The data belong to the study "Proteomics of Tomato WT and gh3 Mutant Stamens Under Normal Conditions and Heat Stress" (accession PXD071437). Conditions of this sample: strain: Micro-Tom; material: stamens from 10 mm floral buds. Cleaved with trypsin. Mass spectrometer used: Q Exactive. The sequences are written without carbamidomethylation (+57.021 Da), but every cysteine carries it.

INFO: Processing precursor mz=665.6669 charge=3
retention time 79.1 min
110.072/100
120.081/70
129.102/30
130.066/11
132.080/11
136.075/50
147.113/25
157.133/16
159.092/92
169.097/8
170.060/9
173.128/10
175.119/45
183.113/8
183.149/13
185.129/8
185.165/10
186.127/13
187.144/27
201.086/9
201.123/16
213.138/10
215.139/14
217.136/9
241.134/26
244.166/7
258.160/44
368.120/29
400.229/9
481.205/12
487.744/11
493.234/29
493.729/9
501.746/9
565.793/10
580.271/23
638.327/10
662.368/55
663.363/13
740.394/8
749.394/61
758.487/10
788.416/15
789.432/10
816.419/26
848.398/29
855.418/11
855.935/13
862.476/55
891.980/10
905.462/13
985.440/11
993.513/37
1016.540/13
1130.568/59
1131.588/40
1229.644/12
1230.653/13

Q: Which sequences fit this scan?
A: WVDDHLVHMLSPNIYR
Chance of being right: 99%
Next best: -

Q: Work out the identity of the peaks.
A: 110.072 [imm(H)] | 136.075 [imm(Y)] | 159.092 [imm(W)] | 173.128 [internal-LS-CO] | 175.119 [y1] | 183.113 [internal-LS-H2O] | 201.123 [internal-LS] | 258.160 [a2] | 368.120 [internal-DDH] | 481.205 [internal-DDHL] | 501.746 [b8^2] | 565.793 [y9^2] | 662.368 [y5] | 663.363 [y11-NH3^2] | 740.394 [y12^2] | 749.394 [y6] | 855.418 [y14^2] | 862.476 [y7] | 993.513 [y8] | 1130.568 [y9] | 1229.644 [y10] | 1230.653 [y10+i]